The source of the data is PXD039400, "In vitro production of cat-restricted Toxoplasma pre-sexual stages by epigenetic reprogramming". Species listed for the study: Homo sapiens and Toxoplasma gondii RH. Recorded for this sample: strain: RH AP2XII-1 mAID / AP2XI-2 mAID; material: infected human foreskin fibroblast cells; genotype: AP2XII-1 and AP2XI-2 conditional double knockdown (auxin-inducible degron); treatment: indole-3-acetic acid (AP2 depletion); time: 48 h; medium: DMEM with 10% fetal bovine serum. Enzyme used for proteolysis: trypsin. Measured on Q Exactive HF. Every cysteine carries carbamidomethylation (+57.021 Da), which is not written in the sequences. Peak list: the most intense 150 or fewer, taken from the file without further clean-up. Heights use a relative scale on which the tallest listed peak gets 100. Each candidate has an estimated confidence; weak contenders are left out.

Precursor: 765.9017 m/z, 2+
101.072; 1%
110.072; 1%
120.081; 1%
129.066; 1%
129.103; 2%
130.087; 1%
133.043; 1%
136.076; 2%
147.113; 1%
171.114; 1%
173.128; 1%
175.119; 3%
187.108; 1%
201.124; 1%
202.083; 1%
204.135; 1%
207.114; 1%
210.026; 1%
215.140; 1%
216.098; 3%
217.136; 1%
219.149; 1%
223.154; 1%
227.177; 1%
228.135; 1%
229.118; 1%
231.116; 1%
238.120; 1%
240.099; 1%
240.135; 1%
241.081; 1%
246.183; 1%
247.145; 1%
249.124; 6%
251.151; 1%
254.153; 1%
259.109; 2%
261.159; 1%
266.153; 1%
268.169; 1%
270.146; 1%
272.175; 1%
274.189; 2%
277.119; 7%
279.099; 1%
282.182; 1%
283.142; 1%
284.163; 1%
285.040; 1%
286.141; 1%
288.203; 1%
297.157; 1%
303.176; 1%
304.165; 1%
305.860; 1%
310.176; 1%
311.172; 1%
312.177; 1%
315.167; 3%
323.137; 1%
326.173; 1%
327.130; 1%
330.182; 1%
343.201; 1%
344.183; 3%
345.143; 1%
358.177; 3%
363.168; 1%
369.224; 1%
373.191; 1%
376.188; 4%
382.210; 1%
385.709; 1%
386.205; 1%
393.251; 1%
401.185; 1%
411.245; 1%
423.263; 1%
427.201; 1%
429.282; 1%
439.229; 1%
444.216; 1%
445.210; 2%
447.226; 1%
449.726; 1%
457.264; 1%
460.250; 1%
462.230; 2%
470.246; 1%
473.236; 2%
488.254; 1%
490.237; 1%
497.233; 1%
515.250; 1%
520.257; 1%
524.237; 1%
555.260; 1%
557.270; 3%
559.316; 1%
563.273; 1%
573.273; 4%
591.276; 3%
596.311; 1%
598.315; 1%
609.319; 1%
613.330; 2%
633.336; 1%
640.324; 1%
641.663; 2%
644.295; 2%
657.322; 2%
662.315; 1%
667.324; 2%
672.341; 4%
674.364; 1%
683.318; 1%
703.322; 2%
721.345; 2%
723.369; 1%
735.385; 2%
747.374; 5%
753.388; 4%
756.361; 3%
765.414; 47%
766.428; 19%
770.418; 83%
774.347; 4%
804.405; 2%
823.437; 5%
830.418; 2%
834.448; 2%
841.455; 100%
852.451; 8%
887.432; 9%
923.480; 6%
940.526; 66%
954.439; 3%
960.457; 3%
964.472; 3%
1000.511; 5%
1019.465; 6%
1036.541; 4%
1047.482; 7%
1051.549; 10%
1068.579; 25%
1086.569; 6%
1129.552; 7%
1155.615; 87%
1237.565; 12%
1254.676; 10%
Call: EFVSQVAPVNGEVR
How sure: near certain, 99%
Modified residues: none | Formula: C67H107N19O22 | Calculated mass: 1529.7838 Da | Intensity explained: 66% | Bond coverage: 9 of 13 | Precursor neutral mass: 1529.789 Da | Order not fixed by the main ion series: E1-F2, P8-N10, G11-E12
Interpreted peaks: 841.46 y(8) | 1155.62 y(11) | 770.42 y(7) | 940.53 y(9) | 1068.58 y(10) | 1051.55 y(10)-17 | 1254.68 y(12) | 277.12 b(2) | 249.12 a(2) | 823.44 y(8)-18 | 573.27 b(5)-18 | 672.34 b(6)-18 | 376.19 b(3) | 753.39 y(7)-17 | 358.18 b(3)-18 | 175.12 y(1) | 557.27 y(5)-17 | 591.28 b(5) | 216.10 int. SQ | 315.17 int. VSQ | 445.21 b(4)-18 | 259.11 b(2)-18 | 274.19 y(2) | 297.16 int. VSQ-18 | 460.25 y(4) | 497.23 int. PVNGE | 120.08 imm. F | 311.17 int. PVN | 187.11 int. VS | 201.12 int. EV-28 | 385.71 y(7)^2 | 228.14 int. QV | 386.21 y(3)-17 | 171.11 int. VA | 382.21 int. APVN | 219.15 int. FV-28 | 247.15 int. FV | 229.12 int. EV | 286.14 int. GEV | 101.07 imm. Q